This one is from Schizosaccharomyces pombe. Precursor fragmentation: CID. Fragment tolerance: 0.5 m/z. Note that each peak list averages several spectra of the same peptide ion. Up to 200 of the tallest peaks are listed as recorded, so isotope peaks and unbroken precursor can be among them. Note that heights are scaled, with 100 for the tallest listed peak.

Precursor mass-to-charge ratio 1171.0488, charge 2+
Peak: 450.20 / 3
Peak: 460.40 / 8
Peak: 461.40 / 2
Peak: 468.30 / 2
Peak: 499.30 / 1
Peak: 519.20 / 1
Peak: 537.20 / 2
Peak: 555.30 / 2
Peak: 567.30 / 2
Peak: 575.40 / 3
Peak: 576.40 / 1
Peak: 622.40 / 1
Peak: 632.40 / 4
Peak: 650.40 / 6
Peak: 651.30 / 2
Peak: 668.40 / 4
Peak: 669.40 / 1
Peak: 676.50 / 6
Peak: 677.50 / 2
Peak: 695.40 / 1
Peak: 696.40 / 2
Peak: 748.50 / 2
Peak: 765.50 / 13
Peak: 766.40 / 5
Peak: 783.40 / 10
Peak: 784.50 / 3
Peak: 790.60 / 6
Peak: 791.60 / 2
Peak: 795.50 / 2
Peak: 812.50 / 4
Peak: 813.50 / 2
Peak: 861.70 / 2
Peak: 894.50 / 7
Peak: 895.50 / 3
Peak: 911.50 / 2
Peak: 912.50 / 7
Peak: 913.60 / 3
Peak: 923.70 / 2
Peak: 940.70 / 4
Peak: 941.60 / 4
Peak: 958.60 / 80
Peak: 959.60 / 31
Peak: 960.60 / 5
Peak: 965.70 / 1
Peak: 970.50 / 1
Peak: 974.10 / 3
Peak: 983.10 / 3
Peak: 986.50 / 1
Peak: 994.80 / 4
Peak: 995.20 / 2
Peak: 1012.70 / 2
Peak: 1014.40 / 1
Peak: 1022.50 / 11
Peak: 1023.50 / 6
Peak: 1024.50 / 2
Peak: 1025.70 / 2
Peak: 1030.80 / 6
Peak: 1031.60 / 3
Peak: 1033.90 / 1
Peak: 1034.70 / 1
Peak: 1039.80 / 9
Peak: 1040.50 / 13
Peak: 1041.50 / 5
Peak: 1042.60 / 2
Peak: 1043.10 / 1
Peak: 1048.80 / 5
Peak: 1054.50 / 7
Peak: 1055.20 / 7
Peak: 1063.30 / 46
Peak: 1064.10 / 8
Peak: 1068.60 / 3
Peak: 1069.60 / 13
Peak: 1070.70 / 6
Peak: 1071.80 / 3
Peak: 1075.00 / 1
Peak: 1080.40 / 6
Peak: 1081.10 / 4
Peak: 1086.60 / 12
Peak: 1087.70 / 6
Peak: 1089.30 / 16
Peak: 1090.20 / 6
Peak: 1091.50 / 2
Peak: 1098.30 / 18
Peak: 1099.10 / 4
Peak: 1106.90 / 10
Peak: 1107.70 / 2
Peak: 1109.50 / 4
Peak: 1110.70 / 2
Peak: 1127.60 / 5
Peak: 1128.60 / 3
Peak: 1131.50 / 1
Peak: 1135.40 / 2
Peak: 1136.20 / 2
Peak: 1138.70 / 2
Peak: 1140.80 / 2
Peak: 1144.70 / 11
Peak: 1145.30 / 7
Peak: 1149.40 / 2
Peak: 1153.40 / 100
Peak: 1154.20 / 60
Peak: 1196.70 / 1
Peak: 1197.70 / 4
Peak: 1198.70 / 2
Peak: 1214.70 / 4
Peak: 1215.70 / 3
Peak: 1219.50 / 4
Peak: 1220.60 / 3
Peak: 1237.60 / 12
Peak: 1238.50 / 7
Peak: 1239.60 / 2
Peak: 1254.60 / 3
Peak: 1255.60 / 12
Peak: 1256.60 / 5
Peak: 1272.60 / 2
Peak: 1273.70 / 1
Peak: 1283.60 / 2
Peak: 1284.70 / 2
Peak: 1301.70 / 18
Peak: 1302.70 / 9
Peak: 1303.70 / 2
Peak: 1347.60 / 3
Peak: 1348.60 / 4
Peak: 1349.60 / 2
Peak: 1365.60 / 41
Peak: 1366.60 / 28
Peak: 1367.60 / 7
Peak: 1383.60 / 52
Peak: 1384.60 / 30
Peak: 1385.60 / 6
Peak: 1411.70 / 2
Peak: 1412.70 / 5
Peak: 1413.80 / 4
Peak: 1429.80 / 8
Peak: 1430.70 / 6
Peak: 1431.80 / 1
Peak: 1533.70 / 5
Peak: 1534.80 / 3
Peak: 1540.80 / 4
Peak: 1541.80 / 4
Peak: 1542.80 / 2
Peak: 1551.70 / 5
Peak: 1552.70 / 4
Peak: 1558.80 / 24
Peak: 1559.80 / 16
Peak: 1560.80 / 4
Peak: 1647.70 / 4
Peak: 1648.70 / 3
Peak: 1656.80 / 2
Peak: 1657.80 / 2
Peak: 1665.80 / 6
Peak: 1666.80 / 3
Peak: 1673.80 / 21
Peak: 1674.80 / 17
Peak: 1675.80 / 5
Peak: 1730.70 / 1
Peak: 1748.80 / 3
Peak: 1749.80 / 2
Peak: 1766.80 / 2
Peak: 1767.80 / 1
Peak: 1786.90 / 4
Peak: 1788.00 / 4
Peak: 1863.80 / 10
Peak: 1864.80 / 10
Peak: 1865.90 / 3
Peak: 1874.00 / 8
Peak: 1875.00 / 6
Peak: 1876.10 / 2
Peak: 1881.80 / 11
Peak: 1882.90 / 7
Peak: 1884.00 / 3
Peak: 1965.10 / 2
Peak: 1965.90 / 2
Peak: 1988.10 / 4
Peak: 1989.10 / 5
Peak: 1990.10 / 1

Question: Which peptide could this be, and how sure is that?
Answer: ESHNSIDEQSQQPANTDTLVK
Match probability: 99%

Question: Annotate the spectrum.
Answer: 460.40: y4, 575.40: y5, 676.50: y6, 790.60: y7, 958.60: y9, 1086.60: y10, 1214.70: y11, 1301.70: y12, 1429.80: y13, 1558.80: y14, 1673.80: y15, 1786.90: y16, 1874.00: y17, 1063.30: y19(2+), 1106.90: y20(2+), 668.40: b6, 783.40: b7, 912.50: b8, 1040.50: b9, 1127.60: b10, 1255.60: b11, 1383.60: b12, 1551.70: b14, 1665.80: b15, 1766.80: b16, 1881.80: b17, 1068.60: y10-H2O, 1069.60: y10-NH3, 1197.70: y11-NH3, 1412.70: y13-NH3, 1540.80: y14-H2O, 1656.80: y15-NH3, 450.20: b4-H2O, 650.40: b6-H2O, 1022.50: b9-H2O, 1109.50: b10-H2O, 1237.60: b11-H2O, 1365.60: b12-H2O, 1533.70: b14-H2O, 1647.70: b15-H2O, 1748.80: b16-H2O, 1863.80: b17-H2O, 461.40: y4+i, 576.40: y5+i, 669.40: b6+i, 677.50: y6+i, 784.50: b7+i, 791.60: y7+i, 913.60: b8+i, 959.60: y9+i, 1041.50: b9+i, 1070.70: y10-NH3+i, 1087.70: y10+i, 1110.70: b10-H2O+i, 1128.60: b10+i, 1198.70: y11-NH3+i, 1215.70: y11+i, 1256.60: b11+i, 1302.70: y12+i, 1384.60: b12+i, 1413.80: y13-NH3+i, 1430.70: y13+i, 1552.70: b14+i, 1559.80: y14+i, 1657.80: y15-NH3+i, 1666.80: b15+i, 1674.80: y15+i, 1767.80: b16+i, 1788.00: y16+i, 1875.00: y17+i, 1882.90: b17+i

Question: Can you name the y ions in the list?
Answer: y4, y5, y6, y7, y9, y10, y11, y12, y13, y14, y15, y16, y17, y19 and y20.

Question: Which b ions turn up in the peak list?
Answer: b6, b7, b8, b9, b10, b11, b12, b14, b15, b16 and b17.

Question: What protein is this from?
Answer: Uncharacterized RNA-binding protein C23E6.01c (SPBC23E6.01c, O60176), residues 14 to 34.